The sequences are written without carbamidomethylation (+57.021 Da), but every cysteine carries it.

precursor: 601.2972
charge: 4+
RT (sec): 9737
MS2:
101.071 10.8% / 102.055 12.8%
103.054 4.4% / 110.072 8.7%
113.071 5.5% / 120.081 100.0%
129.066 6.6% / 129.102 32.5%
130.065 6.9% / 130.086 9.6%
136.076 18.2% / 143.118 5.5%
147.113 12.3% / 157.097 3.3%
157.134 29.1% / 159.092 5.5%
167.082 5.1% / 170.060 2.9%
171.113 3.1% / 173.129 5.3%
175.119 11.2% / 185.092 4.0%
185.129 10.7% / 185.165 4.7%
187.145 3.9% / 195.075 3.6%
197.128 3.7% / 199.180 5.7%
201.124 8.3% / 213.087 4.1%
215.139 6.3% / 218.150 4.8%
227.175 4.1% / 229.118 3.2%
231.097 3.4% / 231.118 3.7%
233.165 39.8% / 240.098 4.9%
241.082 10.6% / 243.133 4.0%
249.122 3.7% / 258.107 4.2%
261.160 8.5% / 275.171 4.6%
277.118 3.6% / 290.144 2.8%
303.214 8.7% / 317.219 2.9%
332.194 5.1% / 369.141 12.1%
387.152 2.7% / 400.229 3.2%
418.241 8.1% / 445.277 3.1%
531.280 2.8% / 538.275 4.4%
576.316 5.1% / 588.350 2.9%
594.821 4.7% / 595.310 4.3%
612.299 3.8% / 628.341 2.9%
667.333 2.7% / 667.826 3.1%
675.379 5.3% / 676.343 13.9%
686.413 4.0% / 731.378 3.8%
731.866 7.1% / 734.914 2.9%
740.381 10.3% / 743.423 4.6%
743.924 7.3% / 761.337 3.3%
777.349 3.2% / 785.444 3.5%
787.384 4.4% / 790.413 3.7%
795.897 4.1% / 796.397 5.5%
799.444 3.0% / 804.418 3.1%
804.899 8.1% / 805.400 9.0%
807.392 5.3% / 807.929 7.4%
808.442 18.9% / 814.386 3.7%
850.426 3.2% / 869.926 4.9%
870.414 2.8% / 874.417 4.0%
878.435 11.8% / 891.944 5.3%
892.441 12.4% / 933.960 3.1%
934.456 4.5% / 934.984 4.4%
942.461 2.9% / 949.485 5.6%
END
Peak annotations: {"147.113": "y1", "303.214": "y2", "418.241": "y3", "588.350": "y5", "675.379": "y6", "804.418": "y7", "538.275": "y9++", "594.821": "y10++", "676.343": "y11++", "740.381": "y12++", "804.899": "y13++", "878.435": "y14++", "942.461": "y15++", "261.160": "b2", "129.102": "y1-H2O", "130.086": "y1-NH3", "400.229": "y3-H2O", "787.384": "y7-NH3", "731.378": "y12-H2O++", "731.866": "y12-NH3++", "795.897": "y13-H2O++", "796.397": "y13-NH3++", "869.926": "y14-NH3++", "933.960": "y15-NH3++", "777.349": "b6-NH3", "233.165": "a2", "143.118": "int. GL-CO", "171.113": "int. GL", "201.124": "int. LN[Deamidated]-CO", "215.139": "int. IE-CO", "229.118": "int. LN[Deamidated]", "240.098": "int. EQ-H2O", "243.133": "int. IE", "249.122": "int. FE-CO", "258.107": "int. EQ", "277.118": "int. FE", "369.141": "int. EEQ-H2O", "387.152": "int. EEQ", "101.071": "immonium Q", "102.055": "immonium E", "120.081": "immonium F", "136.076": "immonium Y", "805.400": "y13++ M+1", "934.456": "y15-NH3++ M+1"}
Proposed sequence: FIEEQFEQYLRDESGLN[Deamidated]RK
Certainty: very strong
Molecular formula: C106H160N28O36 | Theoretical neutral mass: 2401.1550 Da | Explained intensity: 59% | Backbone bonds with an ion: 14 of 18 | From protein: Septin-1 (SEPTIN1, Q8WYJ6) | Position in protein: 114-132

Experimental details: Sample from Homo sapiens. The sample: material: peripheral blood mononuclear cells; treatment: untreated control; extract: cytoplasmic proteins; method: LC-MS/MS, Q Exactive. Proteolysis: trypsin. Dissociation method: HCD.